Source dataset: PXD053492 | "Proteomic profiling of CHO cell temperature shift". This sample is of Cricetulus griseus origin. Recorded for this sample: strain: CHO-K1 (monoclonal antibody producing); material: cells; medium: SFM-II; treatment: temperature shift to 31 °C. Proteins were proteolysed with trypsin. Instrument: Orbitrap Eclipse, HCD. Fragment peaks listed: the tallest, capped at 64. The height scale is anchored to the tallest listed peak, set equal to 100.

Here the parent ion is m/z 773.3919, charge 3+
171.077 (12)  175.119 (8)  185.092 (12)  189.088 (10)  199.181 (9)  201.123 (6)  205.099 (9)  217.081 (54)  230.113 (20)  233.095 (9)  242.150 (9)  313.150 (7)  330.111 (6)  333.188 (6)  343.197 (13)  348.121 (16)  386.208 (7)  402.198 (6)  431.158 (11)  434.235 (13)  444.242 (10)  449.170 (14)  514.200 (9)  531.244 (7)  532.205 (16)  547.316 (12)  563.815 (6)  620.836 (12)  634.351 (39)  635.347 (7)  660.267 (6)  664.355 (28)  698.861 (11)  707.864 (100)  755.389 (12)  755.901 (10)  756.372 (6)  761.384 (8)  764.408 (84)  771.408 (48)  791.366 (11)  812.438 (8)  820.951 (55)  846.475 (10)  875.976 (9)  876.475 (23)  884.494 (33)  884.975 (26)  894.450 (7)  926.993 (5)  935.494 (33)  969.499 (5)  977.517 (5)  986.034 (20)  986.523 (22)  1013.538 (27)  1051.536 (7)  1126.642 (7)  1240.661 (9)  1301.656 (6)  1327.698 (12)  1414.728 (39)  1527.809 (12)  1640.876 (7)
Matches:
- TDMTTQLISSNLELHSLTTGR 0.99
Molecular formula: C96H164N28O36S
Precursor mass error: -1.9 ppm
Intensity explained: 87%
From protein: Proteasome subunit beta (Psmb7, G3I9D3)
Measured neutral mass: 2317.154 Da
Residues whose order the peaks leave open: T1-D2, T19-G20
Assignments:
171.077 (12)(unknown)  175.119 (8)(y1)  185.092 (12)(unknown)  189.088 (10)(a2)  199.181 (9)(unknown)  201.123 (6)(internal IS)  205.099 (9)(internal MT-CO)  217.081 (54)(b2)  230.113 (20)(internal TQ)  233.095 (9)(internal MT)  242.150 (9)(internal QL)  313.150 (7)(unknown)  330.111 (6)(b3-H2O)  333.188 (6)(y3)  343.197 (13)(internal TQL)  348.121 (16)(b3)  386.208 (7)(y7++)  402.198 (6)(internal ISSN)  431.158 (11)(b4-H2O)  434.235 (13)(y4)  444.242 (10)(internal TTQL)  449.170 (14)(b4)  514.200 (9)(unknown)  531.244 (7)(unknown)  532.205 (16)(b5-H2O)  547.316 (12)(y5)  563.815 (6)(y10++)  620.836 (12)(y11++)  634.351 (39)(y6)  635.347 (7)(unknown)  660.267 (6)(b6-H2O)  664.355 (28)(y12++)  698.861 (11)(y13-H2O++)  707.864 (100)(y13++)  755.389 (12)(unknown)  755.901 (10)(y14-NH3++)  756.372 (6)(unknown)  761.384 (8)(unknown)  764.408 (84)(y14++)  771.408 (48)(y7)  791.366 (11)(b7)  812.438 (8)(y15-NH3++)  820.951 (55)(y15++)  846.475 (10)(unknown)  875.976 (9)(y16-H2O++)  876.475 (23)(y16-NH3++)  884.494 (33)(y8)  884.975 (26)(y16++)  894.450 (7)(unknown)  926.993 (5)(y17-NH3++)  935.494 (33)(y17++)  969.499 (5)(unknown)  977.517 (5)(y18-NH3++)  986.034 (20)(y18++)  986.523 (22)(unknown)  1013.538 (27)(y9)  1051.536 (7)(y19++)  1126.642 (7)(unknown)  1240.661 (9)(y11)  1301.656 (6)(unknown)  1327.698 (12)(y12)  1414.728 (39)(y13)  1527.809 (12)(y14)  1640.876 (7)(y15)